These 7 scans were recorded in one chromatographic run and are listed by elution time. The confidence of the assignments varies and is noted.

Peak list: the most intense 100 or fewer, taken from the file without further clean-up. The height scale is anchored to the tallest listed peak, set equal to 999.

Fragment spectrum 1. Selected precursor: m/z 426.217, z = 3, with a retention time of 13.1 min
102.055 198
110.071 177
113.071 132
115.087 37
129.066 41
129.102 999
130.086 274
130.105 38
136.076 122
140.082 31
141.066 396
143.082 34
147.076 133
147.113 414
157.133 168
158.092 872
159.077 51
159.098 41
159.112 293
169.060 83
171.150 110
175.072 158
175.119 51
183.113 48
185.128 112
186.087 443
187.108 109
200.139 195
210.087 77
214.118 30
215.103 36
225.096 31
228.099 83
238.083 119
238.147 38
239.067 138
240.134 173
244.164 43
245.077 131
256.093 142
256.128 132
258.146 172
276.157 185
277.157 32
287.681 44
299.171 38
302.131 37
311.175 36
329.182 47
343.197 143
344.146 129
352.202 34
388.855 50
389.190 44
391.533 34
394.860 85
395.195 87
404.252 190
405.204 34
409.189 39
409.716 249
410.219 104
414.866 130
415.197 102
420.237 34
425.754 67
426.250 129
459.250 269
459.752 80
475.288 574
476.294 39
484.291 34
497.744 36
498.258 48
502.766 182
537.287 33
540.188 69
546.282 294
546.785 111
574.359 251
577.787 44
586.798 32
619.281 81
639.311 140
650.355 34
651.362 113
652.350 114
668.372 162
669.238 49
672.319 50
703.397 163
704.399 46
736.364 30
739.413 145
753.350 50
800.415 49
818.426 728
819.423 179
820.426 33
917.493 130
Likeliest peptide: unknown

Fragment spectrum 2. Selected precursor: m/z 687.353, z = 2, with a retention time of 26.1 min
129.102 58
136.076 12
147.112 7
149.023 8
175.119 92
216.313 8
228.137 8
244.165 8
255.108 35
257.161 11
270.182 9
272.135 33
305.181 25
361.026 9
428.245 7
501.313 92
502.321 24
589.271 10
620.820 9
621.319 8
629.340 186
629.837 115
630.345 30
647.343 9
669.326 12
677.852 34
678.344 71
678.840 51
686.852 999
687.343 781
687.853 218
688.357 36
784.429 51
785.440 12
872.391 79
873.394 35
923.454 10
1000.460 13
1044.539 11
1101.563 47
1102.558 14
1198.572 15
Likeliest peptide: DRGPYPADQVVR via the M+1 peak
Estimated confidence: 99%
Not ruled out: none
Matched intensity: 63%; Cleavages seen: 7 of 11; Order not fixed by the main ion series: P4-Y5, P6-D8
Ions assigned:
686.852 parent(2+)
629.340 y_11(2+)
629.837 y_11(2+)+i
175.119 y_1
501.313 y_4
872.391 b_8
678.344 parent-NH3(2+)
678.840 parent-NH3(2+)+i
784.429 y_7
1101.563 y_10
873.394 b_8+i
255.108 b_2-NH3
677.852 parent-H2O(2+)
272.135 b_2
630.345 y_11(2+)+2i
502.321 y_4+i
1198.572 b_11
1102.558 y_10+i
1000.460 b_9
136.076 Imm-Y
257.161 y_2-NH3
1044.539 y_9
589.271 b_5
620.820 y_11-NH3(2+)
621.319 y_11-NH3(2+)+i

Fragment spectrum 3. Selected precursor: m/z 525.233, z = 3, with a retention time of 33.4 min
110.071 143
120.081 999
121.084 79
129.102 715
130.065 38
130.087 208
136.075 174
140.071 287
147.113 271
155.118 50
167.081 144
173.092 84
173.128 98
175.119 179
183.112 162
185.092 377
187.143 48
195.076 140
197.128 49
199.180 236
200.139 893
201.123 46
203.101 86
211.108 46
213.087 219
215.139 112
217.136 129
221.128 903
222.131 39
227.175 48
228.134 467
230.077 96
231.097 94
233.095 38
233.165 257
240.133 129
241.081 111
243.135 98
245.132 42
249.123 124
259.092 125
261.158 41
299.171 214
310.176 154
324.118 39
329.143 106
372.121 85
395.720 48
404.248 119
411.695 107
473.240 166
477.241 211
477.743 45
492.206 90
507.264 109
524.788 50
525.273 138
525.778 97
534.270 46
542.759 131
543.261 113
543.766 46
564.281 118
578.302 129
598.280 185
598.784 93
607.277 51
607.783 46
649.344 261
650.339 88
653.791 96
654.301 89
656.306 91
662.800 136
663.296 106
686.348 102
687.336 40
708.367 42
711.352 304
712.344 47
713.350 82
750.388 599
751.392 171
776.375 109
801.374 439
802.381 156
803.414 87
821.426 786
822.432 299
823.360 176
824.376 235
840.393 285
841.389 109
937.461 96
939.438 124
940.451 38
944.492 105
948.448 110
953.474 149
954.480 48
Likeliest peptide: ETEEMLEFC(+57.02)KEK via the M+1 peak
Estimated confidence: 90%
Not ruled out: none
Matched intensity: 30%; Cleavages seen: 9 of 11; Order not fixed by the main ion series: E1-T2, K10-E11
Ions assigned:
120.081 Imm-F
129.102 y_1-H2O
711.352 y_5
840.393 y_6
147.113 y_1
213.087 b_2-H2O
477.241 y_7(2+)
130.087 y_1-NH3
598.280 y_9-H2O(2+)
823.360 y_6-NH3
953.474 y_7
662.800 y_10-H2O(2+)
542.759 y_8(2+)
404.248 y_3
564.281 y_4
543.261 y_8(2+)+i
411.695 y_6-H2O(2+)
663.296 y_10-H2O(2+)+i
231.097 b_2
598.784 y_9-H2O(2+)+i
203.101 a_2
121.084 Imm-F+i
607.277 y_9(2+)
954.480 y_7+i
607.783 y_9(2+)+i
543.766 y_8(2+)+2i
477.743 y_7(2+)+i

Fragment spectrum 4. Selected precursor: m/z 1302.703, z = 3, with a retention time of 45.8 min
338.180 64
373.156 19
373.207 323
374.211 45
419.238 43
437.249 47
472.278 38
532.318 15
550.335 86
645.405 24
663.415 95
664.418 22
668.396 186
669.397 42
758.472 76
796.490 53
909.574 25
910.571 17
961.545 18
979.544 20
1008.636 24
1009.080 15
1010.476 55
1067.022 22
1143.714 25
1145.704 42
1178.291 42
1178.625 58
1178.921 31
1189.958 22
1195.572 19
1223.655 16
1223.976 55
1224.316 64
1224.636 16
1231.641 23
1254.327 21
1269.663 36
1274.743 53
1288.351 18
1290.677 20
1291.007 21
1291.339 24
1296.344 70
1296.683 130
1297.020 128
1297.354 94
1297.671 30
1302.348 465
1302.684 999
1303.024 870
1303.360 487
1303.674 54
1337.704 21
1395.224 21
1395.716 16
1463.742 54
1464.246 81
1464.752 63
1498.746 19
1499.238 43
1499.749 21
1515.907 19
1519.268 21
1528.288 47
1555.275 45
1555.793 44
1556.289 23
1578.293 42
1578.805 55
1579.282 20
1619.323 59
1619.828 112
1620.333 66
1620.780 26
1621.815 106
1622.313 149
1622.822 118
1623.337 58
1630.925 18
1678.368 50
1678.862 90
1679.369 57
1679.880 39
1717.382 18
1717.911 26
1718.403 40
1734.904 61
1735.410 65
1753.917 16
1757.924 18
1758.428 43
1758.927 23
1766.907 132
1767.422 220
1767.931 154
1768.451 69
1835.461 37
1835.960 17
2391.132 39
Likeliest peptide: VHTVLISTQHDETVTNDEIAADLKEHVIKPVIPDK via the M+1 peak
Estimated confidence: 90%
Not ruled out: none
Matched intensity: 76%; Cleavages seen: 19 of 34; Order not fixed by the main ion series: V1-T3, T8-Q9, E12-E18, L23-K24, P30-V31, I32-K35
Ions assigned:
1302.684 parent(3+)+i
1303.024 parent(3+)+2i
1303.360 parent(3+)+3i
1302.348 parent(3+)
668.396 y_6
1622.313 y_29(2+)+i
1296.683 parent-H2O(3+)+i
1297.020 parent-H2O(3+)+2i
1622.822 y_29(2+)+2i
1619.828 b_29(2+)+i
1621.815 y_29(2+)
663.415 b_6
1297.354 parent-H2O(3+)+3i
1678.862 y_30(2+)+i
550.335 b_5
1464.246 y_26(2+)+i
758.472 y_13(2+)
1296.344 parent-H2O(3+)
1620.333 b_29(2+)+2i
1735.410 y_31(2+)+i
338.180 b_3
1464.752 y_26(2+)+2i
1734.904 y_31(2+)
1619.323 b_29(2+)
1623.337 y_29(2+)+3i
1679.369 y_30(2+)+2i
1578.805 y_28(2+)+i
1010.476 b_18(2+)
1463.742 y_26(2+)
1274.743 y_11
796.490 y_7
1678.368 y_30(2+)
437.249 b_4
1555.275 b_28(2+)
1499.238 b_27(2+)+i
419.238 b_4-H2O
1145.704 y_10
669.397 y_6+i
1578.293 y_28(2+)
1679.880 y_30(2+)+3i
472.278 y_4
909.574 y_8
645.405 b_6-H2O
1008.636 y_9
1231.641 b_11
1067.022 b_19(2+)
664.418 b_6+i
1189.958 y_32(3+)
1519.268 y_27-NH3(2+)
1395.224 y_25(2+)
1337.704 y_24(2+)
1499.749 b_27(2+)+2i
979.544 b_9
1498.746 b_27(2+)
1515.907 y_13
1195.572 b_22(2+)
1630.925 y_14
1717.382 b_31(2+)
961.545 b_9-H2O
910.571 y_8+i
1395.716 y_25(2+)+i
532.318 b_5-H2O

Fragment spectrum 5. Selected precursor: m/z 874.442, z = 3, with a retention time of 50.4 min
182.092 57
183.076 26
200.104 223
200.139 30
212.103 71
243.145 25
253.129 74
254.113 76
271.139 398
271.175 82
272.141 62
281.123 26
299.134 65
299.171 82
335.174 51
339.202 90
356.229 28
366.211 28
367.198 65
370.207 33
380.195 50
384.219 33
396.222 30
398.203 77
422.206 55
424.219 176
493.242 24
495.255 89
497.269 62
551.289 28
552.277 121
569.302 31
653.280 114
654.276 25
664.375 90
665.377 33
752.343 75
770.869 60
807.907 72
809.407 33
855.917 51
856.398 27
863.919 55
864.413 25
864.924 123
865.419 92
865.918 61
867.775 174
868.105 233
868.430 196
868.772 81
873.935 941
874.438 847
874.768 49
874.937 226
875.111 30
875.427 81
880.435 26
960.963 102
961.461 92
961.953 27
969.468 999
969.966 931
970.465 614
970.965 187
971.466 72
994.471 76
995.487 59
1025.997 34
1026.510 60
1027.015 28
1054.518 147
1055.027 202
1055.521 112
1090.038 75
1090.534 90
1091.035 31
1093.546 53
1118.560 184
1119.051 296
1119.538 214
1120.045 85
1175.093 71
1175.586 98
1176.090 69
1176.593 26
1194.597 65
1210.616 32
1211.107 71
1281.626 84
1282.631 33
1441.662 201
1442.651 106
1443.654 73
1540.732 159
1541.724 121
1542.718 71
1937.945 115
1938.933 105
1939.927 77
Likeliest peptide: QAALGAGIP(+15.99)NTVVC(+57.02)SAVNKVC(+57.02)ASGMK via the M+2 peak
Estimated confidence: 99%
Not ruled out: none
Matched intensity: 58%; Cleavages seen: 16 of 25; Order not fixed by the main ion series: Q1-A2, P9-N10, T11-A16, G24-K26
Ions assigned:
969.468 y_18(2+)
969.966 y_18(2+)+i
970.465 y_18(2+)+2i
271.139 b_3
868.105 parent-H2O(3+)+i
200.104 b_2
1055.027 y_20(2+)+i
970.965 y_18(2+)+3i
1118.560 y_22(2+)
424.219 b_5-NH3
867.775 parent-H2O(3+)
1054.518 y_20(2+)
552.277 b_7-NH3
1937.945 y_18
653.280 y_6
1055.521 y_20(2+)+2i
1938.933 y_18+i
960.963 y_18-NH3(2+)
1175.586 y_23(2+)+i
961.461 y_18-NH3(2+)+i
1090.534 y_21(2+)+i
664.375 b_8-H2O
495.255 b_6-NH3
299.171 internal LGAG
398.203 internal GIP(+15.99)N
1939.927 y_18+2i
254.113 b_3-NH3
994.471 y_9
1090.038 y_21(2+)
752.343 y_7
253.129 b_3-H2O
1211.107 y_24(2+)+i
1175.093 y_23(2+)
1176.090 y_23(2+)+2i
367.198 b_4-NH3
272.141 b_3+i
182.092 b_2-H2O
422.206 y_4
1093.546 y_10
855.917 y_16(2+)
335.174 y_3
1025.997 y_19(2+)
665.377 b_8-H2O+i
384.219 b_4
1210.616 y_24(2+)
569.302 b_7
1091.035 y_21(2+)+2i
551.289 b_7-H2O
356.229 a_4
366.211 b_4-H2O
880.435 y_8
183.076 b_2-NH3
1176.593 y_23(2+)+3i
243.145 a_3
493.242 y_5

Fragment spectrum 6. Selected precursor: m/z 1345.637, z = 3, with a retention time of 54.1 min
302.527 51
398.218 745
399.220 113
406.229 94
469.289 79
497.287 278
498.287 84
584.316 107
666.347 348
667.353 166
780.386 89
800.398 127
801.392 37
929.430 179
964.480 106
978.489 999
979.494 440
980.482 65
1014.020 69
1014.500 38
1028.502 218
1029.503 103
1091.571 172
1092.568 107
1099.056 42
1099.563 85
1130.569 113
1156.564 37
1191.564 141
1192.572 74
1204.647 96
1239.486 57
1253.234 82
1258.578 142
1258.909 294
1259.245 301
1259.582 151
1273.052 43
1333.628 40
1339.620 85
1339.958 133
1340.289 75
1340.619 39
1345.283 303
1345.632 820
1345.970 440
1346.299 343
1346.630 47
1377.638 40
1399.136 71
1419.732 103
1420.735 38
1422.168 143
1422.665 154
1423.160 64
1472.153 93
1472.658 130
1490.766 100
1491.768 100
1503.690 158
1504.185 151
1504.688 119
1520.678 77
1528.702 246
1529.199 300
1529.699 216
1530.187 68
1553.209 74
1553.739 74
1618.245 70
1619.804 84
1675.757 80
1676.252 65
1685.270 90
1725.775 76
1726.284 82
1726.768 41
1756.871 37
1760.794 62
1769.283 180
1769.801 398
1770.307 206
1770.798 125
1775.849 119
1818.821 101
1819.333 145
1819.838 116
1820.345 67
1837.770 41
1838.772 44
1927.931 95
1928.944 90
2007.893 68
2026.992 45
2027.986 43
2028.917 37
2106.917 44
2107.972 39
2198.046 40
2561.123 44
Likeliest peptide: FIHVSTDEVYGETDEDAVVGNHEASQLLPTNPYSATK via the M+1 peak
Estimated confidence: 99%
Not ruled out: none
Matched intensity: 72%; Cleavages seen: 23 of 36; Order not fixed by the main ion series: F1-I2, T6-D7, G11-E12, T13-E15, A17-V18, G20-N21, S25-Q26, P29-T30, P32-Y33, S34-K37
Ions assigned:
978.489 y_9
398.218 b_3
979.494 y_9+i
666.347 y_6
1259.245 y_35(3+)+2i
1529.199 b_28(2+)+i
1258.909 y_35(3+)+i
497.287 b_4
1528.702 b_28(2+)
1028.502 b_9
1529.699 b_28(2+)+2i
1769.283 y_33(2+)
929.430 b_8
1091.571 y_10
667.353 y_6+i
1503.690 y_28(2+)
1422.665 y_27(2+)+i
1504.185 y_28(2+)+i
1259.582 y_35(3+)+3i
1819.333 y_34(2+)+i
1422.168 y_27(2+)
1258.578 y_35(3+)
1191.564 b_10
1339.958 parent-NH3(3+)+i
1472.658 b_27(2+)+i
800.398 b_7
1504.688 y_28(2+)+2i
1819.838 y_34(2+)+2i
399.220 b_3+i
584.316 b_5
1092.568 y_10+i
964.480 y_18(2+)
1419.732 y_13
1029.503 b_9+i
1818.821 y_34(2+)
1491.768 y_14+i
1490.766 y_14
1204.647 y_11
1927.931 y_18
406.229 y_4
1472.153 b_27(2+)
1928.944 y_18+i
780.386 y_7
1339.620 parent-NH3(3+)
1099.563 y_21(2+)+i
1619.804 y_15
498.287 b_4+i
1726.284 y_32(2+)+i
1675.757 b_31-H2O(2+)
469.289 a_4
1725.775 y_32(2+)
1340.289 parent-NH3(3+)+2i
1192.572 b_10+i
1553.209 y_29(2+)
1014.020 y_19(2+)
2007.893 b_18
1820.345 y_34(2+)+3i
1676.252 b_31-H2O(2+)+i
1423.160 y_27(2+)+2i
1760.794 y_33-NH3(2+)
2026.992 y_19
1838.772 b_16+i
2106.917 b_19
2027.986 y_19+i
1099.056 y_21(2+)
1837.770 b_16
1377.638 b_12
1340.619 parent-NH3(3+)+3i
1420.735 y_13+i
1756.871 y_16
1156.564 y_22(2+)

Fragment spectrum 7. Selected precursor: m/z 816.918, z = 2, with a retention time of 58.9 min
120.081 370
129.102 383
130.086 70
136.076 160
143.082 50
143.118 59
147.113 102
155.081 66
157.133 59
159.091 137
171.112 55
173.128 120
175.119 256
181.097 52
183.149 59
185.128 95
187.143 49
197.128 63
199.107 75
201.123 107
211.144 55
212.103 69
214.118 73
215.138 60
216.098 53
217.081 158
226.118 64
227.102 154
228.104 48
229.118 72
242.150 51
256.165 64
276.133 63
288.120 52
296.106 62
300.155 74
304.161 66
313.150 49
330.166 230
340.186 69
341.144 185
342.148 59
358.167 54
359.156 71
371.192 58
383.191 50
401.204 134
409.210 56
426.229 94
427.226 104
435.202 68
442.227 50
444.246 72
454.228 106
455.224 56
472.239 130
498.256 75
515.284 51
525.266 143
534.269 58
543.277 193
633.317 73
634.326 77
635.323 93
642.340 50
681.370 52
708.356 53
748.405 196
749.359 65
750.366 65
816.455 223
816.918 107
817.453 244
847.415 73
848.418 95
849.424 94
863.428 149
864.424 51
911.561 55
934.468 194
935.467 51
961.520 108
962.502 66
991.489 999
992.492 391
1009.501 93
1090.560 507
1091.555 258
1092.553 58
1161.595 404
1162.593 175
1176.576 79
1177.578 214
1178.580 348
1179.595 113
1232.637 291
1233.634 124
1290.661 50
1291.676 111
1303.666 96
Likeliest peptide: not identified

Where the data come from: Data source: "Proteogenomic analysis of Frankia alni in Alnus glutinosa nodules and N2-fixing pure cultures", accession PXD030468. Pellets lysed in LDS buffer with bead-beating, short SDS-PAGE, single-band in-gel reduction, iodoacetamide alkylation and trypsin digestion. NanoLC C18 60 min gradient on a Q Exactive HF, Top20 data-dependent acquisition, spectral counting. Conditions of this sample: organism: Frankia alni; strain: ACN14a. Protease used: trypsin. Instrument for these spectra: Q Exactive HF.